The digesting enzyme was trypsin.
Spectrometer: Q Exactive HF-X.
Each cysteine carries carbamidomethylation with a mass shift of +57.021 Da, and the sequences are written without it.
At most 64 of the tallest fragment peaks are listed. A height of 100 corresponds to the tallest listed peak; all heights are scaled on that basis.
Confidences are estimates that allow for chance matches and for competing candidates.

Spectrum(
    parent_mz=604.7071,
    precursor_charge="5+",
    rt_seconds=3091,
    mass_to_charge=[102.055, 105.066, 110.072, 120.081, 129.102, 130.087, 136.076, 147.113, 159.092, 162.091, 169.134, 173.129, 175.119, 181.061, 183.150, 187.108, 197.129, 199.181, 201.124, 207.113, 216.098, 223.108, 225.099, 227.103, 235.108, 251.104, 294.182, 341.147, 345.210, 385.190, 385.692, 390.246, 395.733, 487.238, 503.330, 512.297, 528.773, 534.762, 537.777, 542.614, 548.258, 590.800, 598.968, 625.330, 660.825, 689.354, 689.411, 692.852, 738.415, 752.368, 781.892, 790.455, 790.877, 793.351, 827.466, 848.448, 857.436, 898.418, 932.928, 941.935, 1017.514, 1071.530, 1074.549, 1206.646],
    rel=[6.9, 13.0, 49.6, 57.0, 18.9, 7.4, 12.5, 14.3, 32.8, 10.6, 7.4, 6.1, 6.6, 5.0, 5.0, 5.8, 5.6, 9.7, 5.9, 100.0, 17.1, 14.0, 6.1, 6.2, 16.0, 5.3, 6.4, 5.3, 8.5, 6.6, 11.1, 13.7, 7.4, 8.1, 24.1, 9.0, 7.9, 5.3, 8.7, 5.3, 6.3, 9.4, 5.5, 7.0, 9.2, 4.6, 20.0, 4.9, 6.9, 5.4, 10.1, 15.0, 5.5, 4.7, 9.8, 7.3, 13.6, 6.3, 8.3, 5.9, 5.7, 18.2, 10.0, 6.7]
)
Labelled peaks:
- 102.055: immonium E
- 110.072: immonium H
- 120.081: immonium F
- 129.102: y(1)-H2O
- 130.087: y(1)-NH3
- 147.113: y(1)
- 159.092: immonium W
- 173.129: internal-SL-CO
- 201.124: internal-SL
- 207.113: a(2)
- 216.098: internal-SQ
- 225.099: internal-SH
- 235.108: b(2)
- 345.210: y(5) 2+
- 390.246: y(3)
- 395.733: y(6) 2+
- 503.330: y(4)
- 689.411: y(5)
- 790.455: y(6)
- 857.436: y(22) 3+
- 898.418: b(16)-H2O 2+
- 1017.514: y(17) 2+
- 1206.646: y(10)
Candidate: SFSQAQSHIFVEDSHITDSLTWLSRK
Confidence: probable, 90%
Modified residues: none
Formula: C134H203N37O43
Monoisotopic mass: 3018.4835 Da
Mass error: +5.1 ppm
Intensity explained: 59%
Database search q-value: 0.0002
Residues whose order the peaks leave open: S1-F2, S3-Q4, A5-I9, F10-I16, T17-L20, S24-R25